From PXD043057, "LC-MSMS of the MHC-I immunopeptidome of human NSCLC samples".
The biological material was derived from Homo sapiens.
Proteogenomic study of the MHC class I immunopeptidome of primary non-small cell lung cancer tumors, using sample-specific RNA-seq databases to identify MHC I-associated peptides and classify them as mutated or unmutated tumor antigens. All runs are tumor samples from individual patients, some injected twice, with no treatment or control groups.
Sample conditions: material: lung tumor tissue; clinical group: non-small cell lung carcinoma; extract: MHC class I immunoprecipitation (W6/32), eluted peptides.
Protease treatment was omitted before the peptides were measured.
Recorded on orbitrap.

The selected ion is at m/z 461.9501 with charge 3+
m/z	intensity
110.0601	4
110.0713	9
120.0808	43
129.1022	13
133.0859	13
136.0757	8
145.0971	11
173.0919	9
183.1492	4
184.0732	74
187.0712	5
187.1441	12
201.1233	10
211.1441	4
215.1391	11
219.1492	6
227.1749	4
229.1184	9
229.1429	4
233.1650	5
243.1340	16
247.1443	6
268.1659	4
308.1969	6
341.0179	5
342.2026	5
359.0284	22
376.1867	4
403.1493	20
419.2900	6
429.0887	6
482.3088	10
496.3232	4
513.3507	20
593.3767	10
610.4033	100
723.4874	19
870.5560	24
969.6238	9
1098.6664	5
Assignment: ATIEVFLPPRLK, probability 99%
Formula: C66H110N16O16
Calculated mass: 1382.8286 Da
Precursor mass error: -0.1 ppm
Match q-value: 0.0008
From protein: NEDD8 ultimate buster 1 (NUB1, Q9Y5A7)
Location: 83-94
Neutral mass: 1382.828 Da
Fragment matches:
| m/z | ion |
|---|---|
| 120.0808 | imm F |
| 129.1022 | y1-H2O |
| 145.0971 | a2 |
| 173.0919 | b2 |
| 183.1492 | int LP-CO |
| 187.1441 | int TI-CO |
| 201.1233 | int EV-CO |
| 211.1441 | int LP |
| 215.1391 | int TI |
| 219.1492 | int VF-CO |
| 229.1184 | int EV |
| 243.1340 | int IE |
| 247.1443 | int VF |
| 268.1659 | b3-H2O |
| 308.1969 | int LPP |
| 342.2026 | int IEV |
| 376.1867 | int EVF |
| 496.3232 | y4-NH3 |
| 513.3507 | y4 |
| 593.3767 | y5-NH3 |
| 610.4033 | y5 |
| 723.4874 | y6 |
| 870.5560 | y7 |
| 969.6238 | y8 |
| 1098.6664 | y9 |